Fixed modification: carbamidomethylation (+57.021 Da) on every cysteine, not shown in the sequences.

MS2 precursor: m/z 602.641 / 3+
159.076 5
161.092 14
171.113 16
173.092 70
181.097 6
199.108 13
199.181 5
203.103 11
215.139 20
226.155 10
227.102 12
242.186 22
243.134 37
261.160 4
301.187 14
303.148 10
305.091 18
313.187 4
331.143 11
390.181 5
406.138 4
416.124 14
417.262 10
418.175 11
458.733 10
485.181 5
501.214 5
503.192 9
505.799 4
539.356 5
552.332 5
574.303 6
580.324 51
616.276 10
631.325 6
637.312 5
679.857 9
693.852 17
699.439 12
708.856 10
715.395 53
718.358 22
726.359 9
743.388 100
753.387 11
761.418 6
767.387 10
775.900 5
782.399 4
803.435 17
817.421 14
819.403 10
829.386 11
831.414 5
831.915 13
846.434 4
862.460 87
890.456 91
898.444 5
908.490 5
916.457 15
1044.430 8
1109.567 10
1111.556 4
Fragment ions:
  574.30 y5
  631.33 y6 +G
  718.36 y7 +S
  819.40 y8 +T
  916.46 y9 +P
  458.73 y9++
  417.26 b3 +RFI
  580.32 b4 +Y
  743.39 b5 +Y
  890.46 b6 +F
  226.16 y2-H2O
  898.44 y9-H2O
  726.36 b5-NH3
  552.33 a4
  715.40 a5
  862.46 a6
  331.14 int. GCI
First choice: RFIYYFPTSGGCIKP (confidence 0.99)
Chemical formula: C86H124N20O21S; Theoretical neutral mass: 1804.8971 Da; Matched intensity: 48%; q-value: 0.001; Neutral mass: 1804.901 Da; Stretches of unproven order: R1-I3, G11-P15

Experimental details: Digestion protocol: none (no protease). Acquisition was done on Q Exactive.